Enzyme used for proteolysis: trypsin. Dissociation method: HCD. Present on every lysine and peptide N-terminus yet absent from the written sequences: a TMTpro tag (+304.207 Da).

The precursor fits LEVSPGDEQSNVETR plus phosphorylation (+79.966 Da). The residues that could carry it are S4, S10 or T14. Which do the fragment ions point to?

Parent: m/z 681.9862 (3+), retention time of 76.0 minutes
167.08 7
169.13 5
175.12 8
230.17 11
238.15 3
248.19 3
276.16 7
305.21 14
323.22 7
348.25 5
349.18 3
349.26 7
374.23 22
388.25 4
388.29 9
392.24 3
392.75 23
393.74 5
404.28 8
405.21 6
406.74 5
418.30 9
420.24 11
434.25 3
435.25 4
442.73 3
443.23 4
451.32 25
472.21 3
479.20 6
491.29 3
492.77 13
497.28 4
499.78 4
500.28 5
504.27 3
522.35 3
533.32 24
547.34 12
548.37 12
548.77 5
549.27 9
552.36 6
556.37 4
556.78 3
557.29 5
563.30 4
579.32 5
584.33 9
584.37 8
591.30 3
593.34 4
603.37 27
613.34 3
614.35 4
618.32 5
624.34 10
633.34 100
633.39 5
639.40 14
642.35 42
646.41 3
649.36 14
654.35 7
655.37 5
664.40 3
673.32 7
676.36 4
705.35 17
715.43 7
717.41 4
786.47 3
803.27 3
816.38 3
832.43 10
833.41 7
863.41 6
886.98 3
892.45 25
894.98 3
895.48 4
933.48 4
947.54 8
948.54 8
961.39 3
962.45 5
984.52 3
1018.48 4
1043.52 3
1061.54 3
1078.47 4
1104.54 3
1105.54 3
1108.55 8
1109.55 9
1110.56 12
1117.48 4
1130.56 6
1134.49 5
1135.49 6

Position of the modification: S4. Written out: LEVS(ph)PGDEQSNVETR. Ion evidence (y6 at 705.35, y7 at 833.41 and y8 at 962.45) fits S4, not S10. Putting the modification on S4 matches y2 at 276.16, y6 at 705.35 and y7 at 833.41; putting it on T14 does not.

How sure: near certain, 99%
Labelled peaks:
175.12: y1
276.16: y2
305.21: cleaved tag
405.21: y3
418.30: b1
504.27: y4
547.34: b2
618.32: y5
646.41: b3
705.35: y6
715.43: b4-H3PO4
816.38: y7-NH3
833.41: y7
892.45: b5-H2O
962.45: y8
984.52: b7-H3PO4
1117.48: y10-NH3
1134.49: y10
1135.49: y10 iso1